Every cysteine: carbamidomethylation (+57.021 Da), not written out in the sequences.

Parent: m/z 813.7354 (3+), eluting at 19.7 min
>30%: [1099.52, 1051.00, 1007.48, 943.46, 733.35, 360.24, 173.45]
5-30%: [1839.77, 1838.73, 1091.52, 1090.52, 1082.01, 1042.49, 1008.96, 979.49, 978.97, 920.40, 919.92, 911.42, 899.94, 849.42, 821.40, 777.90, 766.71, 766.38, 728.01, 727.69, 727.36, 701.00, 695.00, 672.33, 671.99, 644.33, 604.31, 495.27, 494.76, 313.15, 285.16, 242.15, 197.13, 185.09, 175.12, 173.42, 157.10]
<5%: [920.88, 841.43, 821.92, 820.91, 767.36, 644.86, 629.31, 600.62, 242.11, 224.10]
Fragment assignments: 175.12 is y_1+ +R | 360.24 is y_3+ +KG | 604.31 is y_5+ +ED | 494.76 is y_8++ +LRD | 644.33 is y_11++ +AVE | 820.91 is y_14++ +SHE | 849.42 is y_15++ +G | 899.94 is y_16++ +T | 943.46 is y_17++ +S | 978.97 is y_18++ +A | 1007.48 is y_19++ +G | 1051.00 is y_20++ +S | 1099.52 is y_21++ +P | 733.35 is y_21+++ | 242.15 is b_3+ +AAV | 1042.49 is y_20-NH3++ | 1090.52 is y_21-H2O++ | 157.10 is internal PS-CO | 185.09 is internal PS | 197.13 is internal VP | 313.15 is internal PSGA | 821.40 is y_14++ M+1
Proposed peptide: AAVPSGASTGSHEAVELRDEDKGR
Reliability: near certain, 99%
Calculated mass: 2438.1786 Da
Error: +2.4 ppm
Backbone bonds with an ion: 13 of 23
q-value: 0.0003
Order not fixed by the main ion series: A1-V3, S11-E13, A14-E16, L17-D19, E20-D21, K22-G23

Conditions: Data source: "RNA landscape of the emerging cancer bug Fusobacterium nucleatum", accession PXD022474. Sample organism: Fusobacterium nucleatum subsp. nucleatum ATCC 23726. For digestion, trypsin was used. MS/MS on Orbitrap Fusion, fragmentation by HCD.